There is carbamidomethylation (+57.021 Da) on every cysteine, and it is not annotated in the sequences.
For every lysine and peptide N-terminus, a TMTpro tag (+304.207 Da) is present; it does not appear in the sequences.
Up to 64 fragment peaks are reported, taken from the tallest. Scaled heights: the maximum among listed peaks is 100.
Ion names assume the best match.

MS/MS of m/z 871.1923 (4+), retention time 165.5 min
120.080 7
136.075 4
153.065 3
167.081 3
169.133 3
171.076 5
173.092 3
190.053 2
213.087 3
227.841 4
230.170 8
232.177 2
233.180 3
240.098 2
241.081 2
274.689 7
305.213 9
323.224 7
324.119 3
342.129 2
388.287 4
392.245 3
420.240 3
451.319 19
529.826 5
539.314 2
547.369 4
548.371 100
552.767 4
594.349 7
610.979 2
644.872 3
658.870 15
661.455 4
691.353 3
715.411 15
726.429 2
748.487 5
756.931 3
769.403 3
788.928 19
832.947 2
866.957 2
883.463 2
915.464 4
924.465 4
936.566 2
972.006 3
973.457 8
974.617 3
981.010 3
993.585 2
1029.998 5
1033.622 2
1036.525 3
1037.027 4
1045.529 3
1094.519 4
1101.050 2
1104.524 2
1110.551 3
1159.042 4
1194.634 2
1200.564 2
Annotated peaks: y1 +K = 451.319 | y2 +P = 548.371 | y2^2+ = 274.689 | y3 +I = 661.455 | y4 +S = 748.487 | y6 +ST = 936.566 | y7 +G = 993.585 | b1 +S = 392.245 | b2 +F = 539.314 | b4^2+ +SK = 529.826 | b5^2+ +E = 594.349 | b6^2+ +E = 658.870 | b7^2+ +L = 715.411 | b8^2+ +M[Oxidation] = 788.928 | b11^2+ +SS[Phospho]D = 973.457 | b12^2+ +L = 1029.998 | b13^2+ +E = 1094.519 | b14^2+ +E = 1159.042 | b10-H3PO4^2+ = 866.957 | b11-H3PO4^2+ = 924.465 | b12-H3PO4^2+ = 981.010 | b13-H3PO4^2+ = 1045.529 | b15-H2O^2+ = 1200.564 | internal-TA = 173.092 | Imm-F = 120.080 | whole tag = 305.213
Call: SFSKEELM[Oxidation]SS[Phospho]DLEETAGSTSIPK
Reliability: 0.50
Next best: SFSKEELM[Oxidation]S[Phospho]SDLEETAGSTSIPK (0.50)
Too few site-determining ions to place the modification firmly.
Protein: Nucleolar protein 56 (NOP56, O00567) | Species: Homo sapiens | Neutral mass: 3480.740 Da

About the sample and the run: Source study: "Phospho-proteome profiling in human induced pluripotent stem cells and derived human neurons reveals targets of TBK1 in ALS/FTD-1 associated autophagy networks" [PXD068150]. Taxon: Homo sapiens. Experimental condition: method: TMTpro 18-plex, Orbitrap HCD MS2. The sample was digested using trypsin. Fragmentation: HCD.